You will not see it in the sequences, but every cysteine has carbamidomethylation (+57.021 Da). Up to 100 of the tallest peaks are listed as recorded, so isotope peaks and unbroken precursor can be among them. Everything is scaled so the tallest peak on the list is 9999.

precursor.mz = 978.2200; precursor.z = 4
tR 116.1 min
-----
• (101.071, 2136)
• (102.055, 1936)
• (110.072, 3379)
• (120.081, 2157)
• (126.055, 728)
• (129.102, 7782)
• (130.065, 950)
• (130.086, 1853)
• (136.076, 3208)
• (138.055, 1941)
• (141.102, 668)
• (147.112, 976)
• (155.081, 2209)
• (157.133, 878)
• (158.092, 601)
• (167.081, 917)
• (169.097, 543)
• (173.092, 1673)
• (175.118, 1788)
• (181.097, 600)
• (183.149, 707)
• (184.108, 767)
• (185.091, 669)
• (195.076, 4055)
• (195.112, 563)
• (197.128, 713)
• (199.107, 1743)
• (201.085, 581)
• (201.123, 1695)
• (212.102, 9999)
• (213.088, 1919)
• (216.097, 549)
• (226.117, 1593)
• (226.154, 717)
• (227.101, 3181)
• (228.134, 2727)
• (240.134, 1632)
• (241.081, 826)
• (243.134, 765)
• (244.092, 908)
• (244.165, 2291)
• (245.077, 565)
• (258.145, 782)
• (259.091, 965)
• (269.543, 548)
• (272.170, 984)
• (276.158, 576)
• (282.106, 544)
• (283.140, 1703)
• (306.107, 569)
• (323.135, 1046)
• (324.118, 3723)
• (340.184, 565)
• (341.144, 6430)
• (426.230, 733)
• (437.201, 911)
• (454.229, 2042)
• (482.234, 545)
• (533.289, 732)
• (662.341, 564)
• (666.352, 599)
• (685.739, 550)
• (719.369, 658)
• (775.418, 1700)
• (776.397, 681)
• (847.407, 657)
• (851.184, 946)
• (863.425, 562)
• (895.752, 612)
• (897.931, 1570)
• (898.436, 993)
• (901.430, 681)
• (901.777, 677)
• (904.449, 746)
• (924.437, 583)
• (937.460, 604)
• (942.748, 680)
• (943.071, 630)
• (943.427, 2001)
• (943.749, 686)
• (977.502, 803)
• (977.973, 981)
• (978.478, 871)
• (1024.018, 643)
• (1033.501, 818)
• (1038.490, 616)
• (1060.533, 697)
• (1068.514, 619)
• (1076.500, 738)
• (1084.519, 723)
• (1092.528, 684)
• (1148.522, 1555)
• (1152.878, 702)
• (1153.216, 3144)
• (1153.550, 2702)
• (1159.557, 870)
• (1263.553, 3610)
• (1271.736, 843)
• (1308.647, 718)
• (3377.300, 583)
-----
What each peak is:
m/z 212.10: b2
m/z 129.10: y1-H2O
m/z 341.14: b3
m/z 195.08: b2-NH3
m/z 324.12: b3-NH3
m/z 1263.55: y10
m/z 101.07: immonium Q
m/z 454.23: b4
m/z 102.06: immonium E
m/z 130.09: y1-NH3
m/z 283.14: internal-PNA
m/z 775.42: y6
m/z 1148.52: y9
m/z 323.14: b3-H2O
m/z 147.11: y1
m/z 130.07: y2-NH3²⁺
m/z 437.20: b4-NH3
m/z 1033.50: y8
m/z 258.15: y2-H2O
m/z 184.11: a2
m/z 533.29: y4
m/z 1152.88: y30³⁺
m/z 276.16: y2
m/z 340.18: internal-PEL
m/z 482.23: internal-PNAAQ
Top hit: NPELPNAAQAQKEEQLKIDEAESLN[+0.9840]DEELEEKEK
P(correct): 0.80
Close rivals: n/a
Neutral mass: 3908.851 Da

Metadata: Material from Homo sapiens was analysed. Recorded for this sample: material: peripheral blood mononuclear cells; treatment: untreated control; extract: nuclear proteins; method: Q Exactive LC-MS/MS. enzyme=trypsin. MS/MS fragmentation: HCD.